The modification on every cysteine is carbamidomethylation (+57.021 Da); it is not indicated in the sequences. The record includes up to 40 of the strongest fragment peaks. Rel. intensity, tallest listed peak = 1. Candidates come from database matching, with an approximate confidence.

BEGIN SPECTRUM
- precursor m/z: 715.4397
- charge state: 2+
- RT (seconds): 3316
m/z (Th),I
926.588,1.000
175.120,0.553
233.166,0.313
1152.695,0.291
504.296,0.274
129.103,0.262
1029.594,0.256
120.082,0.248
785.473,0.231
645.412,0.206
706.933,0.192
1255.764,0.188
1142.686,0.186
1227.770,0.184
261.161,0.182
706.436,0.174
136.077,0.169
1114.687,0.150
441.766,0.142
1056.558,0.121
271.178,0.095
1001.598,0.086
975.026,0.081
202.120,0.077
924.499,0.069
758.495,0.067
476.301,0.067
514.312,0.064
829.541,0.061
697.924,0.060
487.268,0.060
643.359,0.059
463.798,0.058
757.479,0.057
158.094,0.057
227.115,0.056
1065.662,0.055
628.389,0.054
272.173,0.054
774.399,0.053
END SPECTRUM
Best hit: FLSRPALPFILR
Estimated probability: 0.99
Other contenders: none in contention
Mods: none
Elemental formula: C70H112N18O14
Calculated mass: 1428.8605 Da
Explained intensity: 83%
Bonds covered: 9 of 11
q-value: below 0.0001
Neutral mass: 1428.865 Da
Interpreted peaks: imm(F) (120.082), y1-17 (158.094), y1 (175.120), a2 (233.166), b2 (261.161), y2-17 (271.178), b8^2 (441.766), y8^2 (463.798), a4 (476.301), b4-17 (487.268), b4 (504.296), b11^2 (628.389), y5 (645.412), parent-18^2 (706.436), parent-17^2 (706.933), a7 (757.479), y6 (758.495), b7 (785.473), y7 (829.541), y8 (926.588), a9 (1001.598), b9 (1029.594), y9-17 (1065.662), a10 (1114.687), b10 (1142.686), y10-17 (1152.695), a11 (1227.770), b11 (1255.764)

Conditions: The enzyme used for digestion was trypsin. Setup: Orbitrap Exploris 480, HCD.